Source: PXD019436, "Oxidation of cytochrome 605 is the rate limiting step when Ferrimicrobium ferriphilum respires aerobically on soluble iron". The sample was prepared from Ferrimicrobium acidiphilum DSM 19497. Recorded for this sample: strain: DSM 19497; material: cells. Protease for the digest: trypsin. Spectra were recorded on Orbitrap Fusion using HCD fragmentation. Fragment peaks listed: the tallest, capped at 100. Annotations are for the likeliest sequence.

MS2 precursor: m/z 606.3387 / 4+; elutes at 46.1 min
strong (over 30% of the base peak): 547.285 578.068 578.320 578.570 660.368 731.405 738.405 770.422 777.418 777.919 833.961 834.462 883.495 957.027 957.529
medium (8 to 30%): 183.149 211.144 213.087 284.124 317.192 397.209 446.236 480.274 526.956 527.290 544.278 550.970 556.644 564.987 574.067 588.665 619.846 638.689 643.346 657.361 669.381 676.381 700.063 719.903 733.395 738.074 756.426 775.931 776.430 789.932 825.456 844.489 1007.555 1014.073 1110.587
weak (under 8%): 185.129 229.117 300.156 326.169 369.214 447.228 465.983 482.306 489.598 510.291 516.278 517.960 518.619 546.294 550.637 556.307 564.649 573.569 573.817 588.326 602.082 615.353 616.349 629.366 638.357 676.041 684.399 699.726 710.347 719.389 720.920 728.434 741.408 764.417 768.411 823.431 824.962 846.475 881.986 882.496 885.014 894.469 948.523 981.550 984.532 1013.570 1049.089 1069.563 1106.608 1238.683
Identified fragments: y3 +AAR = 317.19 | y4 +E = 446.24 | y5 +T = 547.29 | y6 +L = 660.37 | y7 +A = 731.41 | y8 +L = 844.49 | y9 +H = 981.55 | y10 +E = 1110.59 | y11 +K = 1238.68 | y11++ = 619.85 | y12++ +V = 669.38 | y13++ +T = 719.90 | y13+++ = 480.27 | y14++ +D = 777.42 | y14+++ = 518.62 | y15++ +I = 833.96 | y15+++ = 556.31 | y16++ +V = 883.50 | y17++ +F = 957.03 | y17+++ = 638.36 | y18++ +L = 1013.57 | y18+++ = 676.04 | y19++ +A = 1049.09 | y19+++ = 699.73 | y20++ +D = 1106.61 | y20+++ = 738.07 | y21+++ +P = 770.42 | y21++++ = 578.07 | b2 +LP = 211.14 | b3 +D = 326.17 | b4 +A = 397.21 | b5 +L = 510.29 | b6 +F = 657.36 | b7 +V = 756.43 | b9 +ID = 984.53 | b14++ = 789.93 | b14+++ = 526.96 | b15++ +L = 846.48 | b15+++ = 564.65 | b16++ +A = 881.99 | b16+++ = 588.33 | y6-NH3 = 643.35 | y14-H2O++ = 768.41 | y15-H2O++ = 824.96 | y15-NH3++ = 825.46 | y17-NH3++ = 948.52 | a2 = 183.15 | a4 = 369.21 | a6 = 629.37 | a7 = 728.43 | parent-NH3++++ = 602.08 | internal AL = 185.13 | internal PD = 213.09 | internal ID = 229.12 | internal PDA = 284.12 | internal DAL = 300.16 | internal PDALF = 544.28 | b14+++ isotope = 527.29 | y15+++ isotope = 556.64 | b15+++ isotope = 564.99 | y21++++ isotope = 578.32 | y21++++ 2nd isotope = 578.57 | b16+++ isotope = 588.67 | y19+++ isotope = 700.06 | y20+++ isotope = 738.41 | y14++ isotope = 777.92 | y15++ isotope = 834.46 | y17++ isotope = 957.53 | y18++ isotope = 1014.07
Putative peptide: LPDALFVIDTVKEHLALTEAAR, firm
Monoisotopic mass: 2421.3268 Da | Matched intensity: 86% | Cleavages seen: 19 of 21 | Protein match: Small ribosomal subunit protein uS2 (rpsB, A0A0D8FWS9) | Protein positions: 160-181 | Taxon: Ferrimicrobium acidiphilum | Stretches of unproven order: A20-R22